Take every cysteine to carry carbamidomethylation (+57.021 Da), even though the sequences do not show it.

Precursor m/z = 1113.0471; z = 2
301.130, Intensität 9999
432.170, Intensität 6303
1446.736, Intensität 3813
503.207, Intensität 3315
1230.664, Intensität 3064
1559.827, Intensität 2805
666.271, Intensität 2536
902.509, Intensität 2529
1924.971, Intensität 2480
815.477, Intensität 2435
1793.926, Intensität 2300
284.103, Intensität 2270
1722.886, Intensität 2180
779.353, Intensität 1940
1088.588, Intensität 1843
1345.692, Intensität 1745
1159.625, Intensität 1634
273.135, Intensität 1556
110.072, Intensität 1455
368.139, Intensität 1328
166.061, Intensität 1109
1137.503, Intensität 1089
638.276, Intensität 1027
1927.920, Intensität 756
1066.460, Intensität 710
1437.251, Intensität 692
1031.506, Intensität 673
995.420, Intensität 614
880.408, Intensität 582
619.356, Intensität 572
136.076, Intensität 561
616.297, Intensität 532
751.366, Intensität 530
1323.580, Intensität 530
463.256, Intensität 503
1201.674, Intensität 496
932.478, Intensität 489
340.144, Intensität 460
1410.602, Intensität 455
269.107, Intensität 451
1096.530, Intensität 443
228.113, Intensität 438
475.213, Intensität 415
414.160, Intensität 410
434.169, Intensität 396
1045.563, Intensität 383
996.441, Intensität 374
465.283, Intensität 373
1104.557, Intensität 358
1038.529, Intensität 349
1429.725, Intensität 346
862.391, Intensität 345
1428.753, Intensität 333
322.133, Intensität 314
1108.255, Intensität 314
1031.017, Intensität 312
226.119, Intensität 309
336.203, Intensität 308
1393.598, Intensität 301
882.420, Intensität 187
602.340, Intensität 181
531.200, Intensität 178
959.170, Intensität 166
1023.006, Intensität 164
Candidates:
  YHMAYLTDAAWSPVRPTVF - 99%
Modifications: none
Elemental formula: C105H149N25O27S
Calculated mass: 2224.0775 Da
Source protein: Dynein axonemal intermediate chain 2 (DNAI2, Q9GZS0)
Residues: 405-423
Protein's organism: Homo sapiens
Order not fixed by the main ion series: P13-V14, P16-F19
What each peak is:
463.26  y4
619.36  y5 +R
815.48  y7 +PV
902.51  y8 +S
1088.59  y9 +W
1159.63  y10 +A
1230.66  y11 +A
1345.69  y12 +D
1446.74  y13 +T
1559.83  y14 +L
1722.89  y15 +Y
1793.93  y16 +A
1924.97  y17 +M
1031.51  y18(2+) +H
301.13  b2 +YH
432.17  b3 +M
503.21  b4 +A
666.27  b5 +Y
779.35  b6 +L
880.41  b7 +T
995.42  b8 +D
1066.46  b9 +A
1137.50  b10 +A
1323.58  b11 +W
1023.01  y18-NH3(2+)
414.16  b3-H2O
862.39  b7-H2O
273.14  a2
475.21  a4
638.28  a5
269.11  HM internal
340.14  HMA internal
110.07  Imm-H
136.08  Imm-Y

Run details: Sample from Homo sapiens. Ion dissociation was performed by HCD.